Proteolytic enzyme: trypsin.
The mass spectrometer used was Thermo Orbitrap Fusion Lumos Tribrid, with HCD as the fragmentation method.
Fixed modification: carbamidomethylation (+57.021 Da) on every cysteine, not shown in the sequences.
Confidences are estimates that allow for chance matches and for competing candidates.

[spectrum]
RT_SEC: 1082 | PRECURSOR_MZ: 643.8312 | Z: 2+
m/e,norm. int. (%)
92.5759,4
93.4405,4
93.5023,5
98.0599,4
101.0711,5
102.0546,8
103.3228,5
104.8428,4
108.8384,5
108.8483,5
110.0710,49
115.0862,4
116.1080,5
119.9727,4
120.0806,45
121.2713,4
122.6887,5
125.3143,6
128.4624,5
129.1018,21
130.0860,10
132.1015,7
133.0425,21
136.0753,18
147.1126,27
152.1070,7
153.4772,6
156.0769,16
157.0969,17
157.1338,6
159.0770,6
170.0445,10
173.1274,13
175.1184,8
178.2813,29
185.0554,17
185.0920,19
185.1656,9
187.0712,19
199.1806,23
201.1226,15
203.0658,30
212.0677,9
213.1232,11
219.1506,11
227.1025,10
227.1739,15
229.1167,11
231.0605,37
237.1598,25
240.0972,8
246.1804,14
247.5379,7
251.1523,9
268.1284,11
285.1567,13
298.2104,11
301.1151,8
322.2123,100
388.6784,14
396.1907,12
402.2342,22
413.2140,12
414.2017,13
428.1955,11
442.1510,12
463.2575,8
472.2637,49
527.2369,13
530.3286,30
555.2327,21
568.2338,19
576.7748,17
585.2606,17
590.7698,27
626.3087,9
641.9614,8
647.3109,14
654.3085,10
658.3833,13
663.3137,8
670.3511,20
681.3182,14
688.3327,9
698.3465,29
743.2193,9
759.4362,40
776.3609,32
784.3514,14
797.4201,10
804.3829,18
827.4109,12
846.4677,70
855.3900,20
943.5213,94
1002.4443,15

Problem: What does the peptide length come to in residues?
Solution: A total of 12 residues.

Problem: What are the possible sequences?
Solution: DDIPSTQGNLVK - 99%

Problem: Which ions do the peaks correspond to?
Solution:
101.0711,immonium Q
129.1018,y1-H2O
130.0860,y1-NH3
147.1126,y1
203.0658,a2
231.0605,b2
246.1804,y2
285.1567,internal-GNL
413.2140,internal-QGNL
463.2575,y9-H2O++
472.2637,y9++
530.3286,y5
585.2606,internal-PSTQGN
658.3833,y6
759.4362,y7
846.4677,y8
943.5213,y9